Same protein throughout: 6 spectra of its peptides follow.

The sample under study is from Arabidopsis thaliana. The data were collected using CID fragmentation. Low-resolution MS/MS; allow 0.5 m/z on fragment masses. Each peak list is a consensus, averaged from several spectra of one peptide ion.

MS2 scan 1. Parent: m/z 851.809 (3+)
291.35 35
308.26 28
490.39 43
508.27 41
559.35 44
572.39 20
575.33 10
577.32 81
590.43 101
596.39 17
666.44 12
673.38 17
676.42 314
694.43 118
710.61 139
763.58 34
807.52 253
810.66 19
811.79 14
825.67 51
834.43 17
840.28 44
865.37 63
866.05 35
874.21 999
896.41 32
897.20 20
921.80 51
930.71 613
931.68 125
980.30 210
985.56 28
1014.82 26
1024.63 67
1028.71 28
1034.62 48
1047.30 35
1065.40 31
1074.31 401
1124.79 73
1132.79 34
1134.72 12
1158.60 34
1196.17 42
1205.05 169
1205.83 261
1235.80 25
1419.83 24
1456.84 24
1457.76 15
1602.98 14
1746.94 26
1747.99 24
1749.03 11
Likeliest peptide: [+144.1021]-YVTSVLPTEGQSLK[+144.1021]GDEVAK[+144.1021]
Est. probability: 99%
Fragment matches: y_1 291.35, b_1 308.26, b_3-H2O 490.39, b_3 508.27, b_4-H2O 577.32, y_4 590.43, b_5-H2O 676.42, b_5 694.43, y_11++ 710.61, b_6 807.52, y_13++ 825.67, y_14++ 874.21, b_14++ 896.41, y_15++ 930.71, y_16++ 980.30, y_17-H2O++ 1014.82, y_7 1034.62, b_17++ 1047.30, y_18++ 1074.31, b_9 1134.72, y_11 1419.83, y_14 1746.94, y_14 iso1 1747.99

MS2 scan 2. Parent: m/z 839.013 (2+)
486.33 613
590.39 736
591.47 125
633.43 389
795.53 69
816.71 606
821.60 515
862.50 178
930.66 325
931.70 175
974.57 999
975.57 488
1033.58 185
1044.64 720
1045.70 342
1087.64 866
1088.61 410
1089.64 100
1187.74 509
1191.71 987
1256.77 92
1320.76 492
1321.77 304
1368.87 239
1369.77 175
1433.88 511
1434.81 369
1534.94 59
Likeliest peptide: [+144.1021]-VLEFNNLLVSLK[+144.1021]
Est. probability: 99%
Fragment matches: b_3 486.33, y_4 590.39, y_4 iso1 591.47, b_4 633.43, y_6 816.71, y_7 930.66, y_7 iso1 931.70, b_7 974.57, b_7 iso1 975.57, y_8 1044.64, y_8 iso1 1045.70, b_8 1087.64, b_8 iso1 1088.61, y_9 1191.71, b_10-NH3 1256.77, y_10 1320.76, y_10 iso1 1321.77, b_11-H2O 1368.87, y_11 1433.88, y_11 iso1 1434.81

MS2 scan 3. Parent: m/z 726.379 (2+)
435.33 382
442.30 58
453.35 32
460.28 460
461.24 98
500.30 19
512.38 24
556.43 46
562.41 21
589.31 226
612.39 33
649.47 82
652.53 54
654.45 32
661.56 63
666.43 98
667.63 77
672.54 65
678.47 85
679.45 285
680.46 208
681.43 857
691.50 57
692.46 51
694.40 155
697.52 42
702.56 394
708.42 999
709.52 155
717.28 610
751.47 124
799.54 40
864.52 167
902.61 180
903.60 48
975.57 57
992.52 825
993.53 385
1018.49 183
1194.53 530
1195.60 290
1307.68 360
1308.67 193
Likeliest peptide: [+144.1021]-LSDELAEDLFR
Est. probability: 99%
Fragment matches: y_3 435.33, b_3-H2O 442.30, b_3 460.28, b_3 iso1 461.24, b_4 589.31, y_5 679.45, b_5 702.56, precursor-H2O++ 717.28, b_7 902.61, b_7 iso1 903.60, y_8-NH3 975.57, y_8 992.52, y_8 iso1 993.53, y_10 1194.53, y_10 iso1 1195.60

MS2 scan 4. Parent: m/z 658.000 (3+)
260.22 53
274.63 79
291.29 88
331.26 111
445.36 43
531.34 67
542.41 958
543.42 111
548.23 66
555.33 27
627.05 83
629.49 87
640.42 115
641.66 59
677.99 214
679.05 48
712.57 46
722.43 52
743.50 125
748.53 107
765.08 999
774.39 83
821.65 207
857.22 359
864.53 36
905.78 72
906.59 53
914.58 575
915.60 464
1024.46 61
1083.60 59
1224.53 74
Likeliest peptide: [+144.1021]-DAISSGVDGYDAETRK[+144.1021]
Est. probability: 99%
Fragment matches: b_1 260.22, y_3++ 274.63, y_1 291.29, b_2 331.26, b_8++ 445.36, b_4 531.34, y_8++ 542.41, b_10++ 555.33, y_10-H2O++ 640.42, y_11++ 677.99, y_12-H2O++ 712.57, y_5 748.53, y_13++ 765.08, b_7 774.39, y_14++ 821.65, y_15++ 857.22, y_8 1083.60, b_11 1224.53

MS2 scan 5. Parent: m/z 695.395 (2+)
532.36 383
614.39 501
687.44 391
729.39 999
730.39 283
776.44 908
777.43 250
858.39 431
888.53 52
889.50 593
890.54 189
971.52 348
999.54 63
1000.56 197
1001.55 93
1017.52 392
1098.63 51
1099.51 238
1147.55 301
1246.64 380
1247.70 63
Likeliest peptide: [+144.1021]-VEQLDELQK[+144.1021]
Est. probability: 99%
Fragment matches: y_3 532.36, b_4 614.39, b_5 729.39, b_5 iso1 730.39, y_5 776.44, y_5 iso1 777.43, b_6 858.39, y_6 889.50, y_6 iso1 890.54, b_7 971.52, y_7-H2O 999.54, y_7-NH3 1000.56, y_7-NH3 iso1 1001.55, y_7 1017.52, b_8 1099.51

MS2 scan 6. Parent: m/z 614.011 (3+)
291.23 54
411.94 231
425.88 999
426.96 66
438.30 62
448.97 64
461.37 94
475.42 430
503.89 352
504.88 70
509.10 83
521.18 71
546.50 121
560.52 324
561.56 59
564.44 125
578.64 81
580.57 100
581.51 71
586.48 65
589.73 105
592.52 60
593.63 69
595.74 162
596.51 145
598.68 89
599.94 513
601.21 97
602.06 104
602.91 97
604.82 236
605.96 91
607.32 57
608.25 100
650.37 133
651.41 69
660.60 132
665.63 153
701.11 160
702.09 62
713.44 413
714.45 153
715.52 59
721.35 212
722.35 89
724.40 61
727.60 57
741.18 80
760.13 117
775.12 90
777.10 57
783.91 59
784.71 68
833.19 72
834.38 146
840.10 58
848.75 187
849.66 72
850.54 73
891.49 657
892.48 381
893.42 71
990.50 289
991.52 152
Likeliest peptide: [+144.1021]-EIVNIHVGLAEQAFR
Est. probability: 99%
Fragment matches: b_6++ 425.88, b_7++ 475.42, b_8++ 503.89, y_4 521.18, b_9++ 560.52, y_10++ 564.44, b_10++ 595.74, precursor-H2O+++ 608.25, y_5 650.37, b_11++ 660.60, b_5 713.44, b_5 iso1 714.45, y_6 721.35, y_6 iso1 722.35, b_12++ 724.40, y_13++ 727.60, b_13++ 760.13, y_14-H2O++ 775.12, y_14++ 783.91, y_7 834.38, b_6 850.54, y_8 891.49, y_8 iso1 892.48, y_9 990.50, y_9 iso1 991.52

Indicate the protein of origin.
Protein TIC110, chloroplastic (TIC110, Q8LPR9).

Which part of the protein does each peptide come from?
YVTSVLPTEGQSLKGDEVAK (196-215), LSDELAEDLFR (333-343), VLEFNNLLVSLK (381-392), DAISSGVDGYDAETRK (572-587), EIVNIHVGLAEQAFR (767-781), VEQLDELQK (798-806).

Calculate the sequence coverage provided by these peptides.
83 of 1016 residues (8%).